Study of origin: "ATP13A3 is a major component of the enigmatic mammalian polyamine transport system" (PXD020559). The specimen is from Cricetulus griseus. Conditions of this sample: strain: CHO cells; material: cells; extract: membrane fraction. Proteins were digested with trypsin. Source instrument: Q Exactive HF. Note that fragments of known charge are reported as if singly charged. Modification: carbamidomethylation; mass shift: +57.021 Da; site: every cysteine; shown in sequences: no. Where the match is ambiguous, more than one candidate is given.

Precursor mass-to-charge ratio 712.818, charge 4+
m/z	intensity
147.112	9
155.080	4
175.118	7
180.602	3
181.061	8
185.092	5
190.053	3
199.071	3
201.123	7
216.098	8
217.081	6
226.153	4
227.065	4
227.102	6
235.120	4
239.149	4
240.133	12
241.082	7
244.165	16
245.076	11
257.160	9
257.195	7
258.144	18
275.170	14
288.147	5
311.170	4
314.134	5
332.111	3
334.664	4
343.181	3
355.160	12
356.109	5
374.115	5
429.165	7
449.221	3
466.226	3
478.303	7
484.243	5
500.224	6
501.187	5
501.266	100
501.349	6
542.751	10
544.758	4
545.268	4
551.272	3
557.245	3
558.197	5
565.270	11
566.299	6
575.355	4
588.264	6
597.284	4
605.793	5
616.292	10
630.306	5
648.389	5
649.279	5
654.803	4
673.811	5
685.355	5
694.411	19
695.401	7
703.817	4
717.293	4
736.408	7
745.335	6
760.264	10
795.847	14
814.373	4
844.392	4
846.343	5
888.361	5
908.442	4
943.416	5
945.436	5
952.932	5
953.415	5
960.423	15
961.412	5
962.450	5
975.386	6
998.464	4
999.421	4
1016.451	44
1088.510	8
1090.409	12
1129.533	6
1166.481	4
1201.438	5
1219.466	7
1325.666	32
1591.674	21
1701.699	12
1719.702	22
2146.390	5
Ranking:
1) KKPSEDESDLEDEEEKSQEDPEQK | 0.99
PTMs: none | Theoretical neutral mass: 2847.2418 Da | Matched intensity: 51% | Cleavages seen: 13 of 23 | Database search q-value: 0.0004 | Precursor neutral mass: 2847.243 Da
Fragment ions: y1 at 147.112, y2 at 275.170, y4 at 501.266, y5 at 616.292, y6 at 745.335, y8 at 960.423, y9 at 1088.510, y9^2 at 544.758, y11^2 at 673.811, y13^2 at 795.847, y14 at 1719.702, b2 at 257.195, b6 at 685.355, b6^2 at 343.181, b9 at 1016.451, b10 at 1129.533, b10^2 at 565.270, y2-18 at 257.160, y2-17 at 258.144, y4-17 at 484.243, y8-17 at 943.416, y14-18 at 1701.699, b6-17^2 at 334.664, b9-17 at 999.421, b9-17^2 at 500.224, int. PS at 185.092, int. SE-18 at 199.071, int. SQ at 216.098, int. SE at 217.081, int. KP at 226.153, int. ED-18 at 227.065, int. PE at 227.102, int. ED at 245.076, int. PSE at 314.134, int. PEQ at 355.160